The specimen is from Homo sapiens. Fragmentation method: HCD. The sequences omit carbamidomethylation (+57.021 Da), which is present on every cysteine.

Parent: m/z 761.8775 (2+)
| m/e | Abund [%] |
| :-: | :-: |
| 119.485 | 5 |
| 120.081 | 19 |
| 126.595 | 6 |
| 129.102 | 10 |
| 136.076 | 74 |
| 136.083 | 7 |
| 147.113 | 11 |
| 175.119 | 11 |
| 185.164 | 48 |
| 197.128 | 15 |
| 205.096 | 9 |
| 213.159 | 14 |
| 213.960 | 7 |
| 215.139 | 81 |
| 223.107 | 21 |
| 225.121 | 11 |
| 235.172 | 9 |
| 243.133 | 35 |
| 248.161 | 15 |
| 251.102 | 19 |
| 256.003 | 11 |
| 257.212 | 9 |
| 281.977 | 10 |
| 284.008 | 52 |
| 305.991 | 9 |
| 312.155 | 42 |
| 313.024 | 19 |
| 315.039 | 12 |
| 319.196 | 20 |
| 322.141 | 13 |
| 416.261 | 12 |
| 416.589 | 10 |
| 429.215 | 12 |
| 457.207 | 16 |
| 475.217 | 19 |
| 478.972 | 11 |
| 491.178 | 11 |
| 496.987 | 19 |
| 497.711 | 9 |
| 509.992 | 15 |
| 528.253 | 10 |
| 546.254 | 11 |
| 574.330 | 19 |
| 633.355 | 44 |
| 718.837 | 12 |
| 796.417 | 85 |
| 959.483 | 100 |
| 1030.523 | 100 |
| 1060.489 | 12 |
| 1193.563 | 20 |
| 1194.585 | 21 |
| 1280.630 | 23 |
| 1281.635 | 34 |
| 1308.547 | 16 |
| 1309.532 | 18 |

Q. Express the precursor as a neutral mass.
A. (m/z − 1.00728) × 2 = 1521.740 Da.

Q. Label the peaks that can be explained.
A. y1 147.11; y2 248.16; y3 319.20; y6 633.36; y7 796.42; y8 959.48; y9 1030.52; y10 1193.56; y11 1280.63; b2 243.13; y1-H2O 129.10; b2-H2O 225.12; b3-H2O 312.16; b4-H2O 475.22; b5-H2O 546.25; a2 215.14; internal SY-CO 223.11; internal SY 251.10; internal SYA 322.14; Imm-Y 136.08; y11 M+1 1281.64

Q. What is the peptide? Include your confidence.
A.
1. ELSYAYYSNIATK	0.99

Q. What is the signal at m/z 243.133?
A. The peak at m/z 243.133 is assigned to b2, which represents the first 2 residues (EL), charge 1+.

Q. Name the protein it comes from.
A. Protein sel-1 homolog 3 (SEL1L3, Q68CR1), residues 628 to 640.

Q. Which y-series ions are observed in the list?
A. y1, y2, y3, y6, y7, y8, y9, y10 and y11.

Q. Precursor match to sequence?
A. The deviation from the calculated m/z of 761.8748 is +3.5 ppm.